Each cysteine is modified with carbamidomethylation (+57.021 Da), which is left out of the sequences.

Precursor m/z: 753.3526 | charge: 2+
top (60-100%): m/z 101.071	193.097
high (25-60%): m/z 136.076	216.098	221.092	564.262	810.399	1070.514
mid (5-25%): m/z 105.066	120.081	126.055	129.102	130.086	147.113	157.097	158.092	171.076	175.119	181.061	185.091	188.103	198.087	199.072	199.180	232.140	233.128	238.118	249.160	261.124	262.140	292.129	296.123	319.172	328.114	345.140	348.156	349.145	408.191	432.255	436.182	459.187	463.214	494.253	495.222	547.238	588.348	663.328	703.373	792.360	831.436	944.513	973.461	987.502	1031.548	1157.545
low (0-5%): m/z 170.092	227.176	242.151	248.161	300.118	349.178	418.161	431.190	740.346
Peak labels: 147.113 y1 | 262.140 y2 | 463.214 y4 | 564.262 y5 | 663.328 y6 | 810.399 y7 | 973.461 y8 | 1070.514 y9 | 221.092 b2 | 436.182 b4 | 129.102 y1-H2O | 130.086 y1-NH3 | 547.238 y5-NH3 | 193.097 a2 | 408.191 a4 | 157.097 internal-SP-CO | 185.091 internal-SP | 188.103 internal-QS-CO | 198.087 internal-QS-H2O | 216.098 internal-QS | 233.128 internal-PY-CO | 261.124 internal-PY | 292.129 internal-YQ | 348.156 internal-SPY | 495.222 internal-SPYF | 101.071 imm(Q) | 120.081 imm(F) | 136.076 imm(Y)
Best match: GYQSPYFVTNSDK (secure, 99%)
Mods: none
Mass error: +4.8 ppm
Intensity explained: 67%
Cleavages seen: 9 of 12
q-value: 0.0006
Measured neutral mass: 1504.691 Da

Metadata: The proteins had been digested by trypsin. Data were collected with HCD fragmentation on Q Exactive Plus.